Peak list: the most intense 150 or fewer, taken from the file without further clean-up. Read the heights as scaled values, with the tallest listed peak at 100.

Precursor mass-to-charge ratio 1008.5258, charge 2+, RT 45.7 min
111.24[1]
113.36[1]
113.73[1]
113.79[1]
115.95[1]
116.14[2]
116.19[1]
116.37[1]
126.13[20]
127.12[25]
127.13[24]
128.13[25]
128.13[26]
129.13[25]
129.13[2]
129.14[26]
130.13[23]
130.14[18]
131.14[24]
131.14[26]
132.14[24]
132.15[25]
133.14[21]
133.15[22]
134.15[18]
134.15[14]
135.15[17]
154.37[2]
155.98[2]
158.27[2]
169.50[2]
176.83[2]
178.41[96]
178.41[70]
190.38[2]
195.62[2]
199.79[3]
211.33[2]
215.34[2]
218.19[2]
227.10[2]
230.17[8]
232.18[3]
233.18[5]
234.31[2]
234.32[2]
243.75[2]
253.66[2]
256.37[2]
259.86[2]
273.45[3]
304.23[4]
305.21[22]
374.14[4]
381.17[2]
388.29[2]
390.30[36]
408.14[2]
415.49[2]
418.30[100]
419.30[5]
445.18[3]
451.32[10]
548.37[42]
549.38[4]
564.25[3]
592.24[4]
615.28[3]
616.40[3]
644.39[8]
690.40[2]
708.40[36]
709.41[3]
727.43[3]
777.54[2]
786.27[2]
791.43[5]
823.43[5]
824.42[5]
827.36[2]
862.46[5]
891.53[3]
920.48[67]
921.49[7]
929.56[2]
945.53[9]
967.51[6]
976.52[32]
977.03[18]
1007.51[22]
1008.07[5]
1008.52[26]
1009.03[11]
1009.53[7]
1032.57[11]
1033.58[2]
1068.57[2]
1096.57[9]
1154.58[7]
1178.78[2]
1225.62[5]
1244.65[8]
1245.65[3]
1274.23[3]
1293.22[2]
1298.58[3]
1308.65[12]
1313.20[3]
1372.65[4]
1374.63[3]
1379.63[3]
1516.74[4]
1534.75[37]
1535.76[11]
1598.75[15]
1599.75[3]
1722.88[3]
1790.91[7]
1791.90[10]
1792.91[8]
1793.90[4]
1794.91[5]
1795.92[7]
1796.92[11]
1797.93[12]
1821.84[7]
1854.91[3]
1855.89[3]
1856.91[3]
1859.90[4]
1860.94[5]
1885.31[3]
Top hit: [TMTpro]-LPEM[Oxidation]AFSPDC[Carbamidomethyl]PK[TMTpro] 0.99
PTMs: a TMTpro tag on the N-terminus, oxidation on M4, carbamidomethylation on C10 and a TMTpro tag on K12 | Calculated mass: 2015.0353 Da | Mass error: +0.9 ppm | Protein match: Ubiquitin-like modifier-activating enzyme ATG7 (ATG7, O95352) | Measured neutral mass: 2015.037 Da | Order not fixed by the main ion series: P2-E3, F6-S7
Ions assigned: y1+ = 451.32 | y2+ = 548.37 | y3+ = 708.40 | y4+ = 823.43 | y5+ = 920.48 | y7+ = 1154.58 | y8+ = 1225.62 | y9+ = 1372.65 | y11+ = 1598.75 | b1+ = 418.30 | b3+ = 644.39 | b4+ = 791.43 | b5+ = 862.46 | b7+ = 1096.57 | b9+ = 1308.65 | y3-H2O+ = 690.40 | y11-CH4SO+ = 1534.75 | b4-CH4SO+ = 727.43 | b6-CH4SO+ = 945.53 | b7-CH4SO+ = 1032.57 | b9-CH4SO+ = 1244.65 | a1+ = 390.30 | a3+ = 616.40 | a7+ = 1068.57 | precursor-CH4SO++ = 976.52 | precursor++ = 1008.52 | int PE = 227.10 | int PEM[Oxidation] = 374.14 | int PEM[Oxidation]A = 445.18 | int PEM[Oxidation]AF = 592.24 | whole tag = 305.21 | reporter ion = 126.13 | reporter ion = 127.12 | reporter ion = 127.13 | reporter ion = 128.13 | reporter ion = 128.13 | reporter ion = 129.13 | reporter ion = 129.13 | reporter ion = 129.14 | reporter ion = 130.13 | reporter ion = 130.14 | reporter ion = 131.14 | reporter ion = 131.14 | reporter ion = 132.14 | reporter ion = 132.15 | reporter ion = 133.14 | reporter ion = 133.15 | reporter ion = 134.15 | reporter ion = 134.15 | reporter ion = 135.15 | b1+ M+1 = 419.30 | y2+ M+1 = 549.38 | y3+ M+1 = 709.41 | y5+ M+1 = 921.49 | precursor-CH4SO++ M+1 = 977.03 | precursor++ M+1 = 1009.03 | precursor++ M+2 = 1009.53 | b7-CH4SO+ M+1 = 1033.58 | b9-CH4SO+ M+1 = 1245.65 | y11-CH4SO+ M+1 = 1535.76 | y11+ M+1 = 1599.75

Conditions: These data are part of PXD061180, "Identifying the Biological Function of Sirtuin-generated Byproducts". Species: Homo sapiens. Recorded for this sample: strain: HCT116; material: cell lysate; extract: soluble fraction after 48-58 °C heat gradient; multiplexed treatments: water control, O-acetyl-ADP-ribose, ADP-ribose, nicotinamide, NAD, AMP (1 mM each). Cleavage enzyme: trypsin. Spectra were recorded on Orbitrap Fusion Lumos using HCD fragmentation.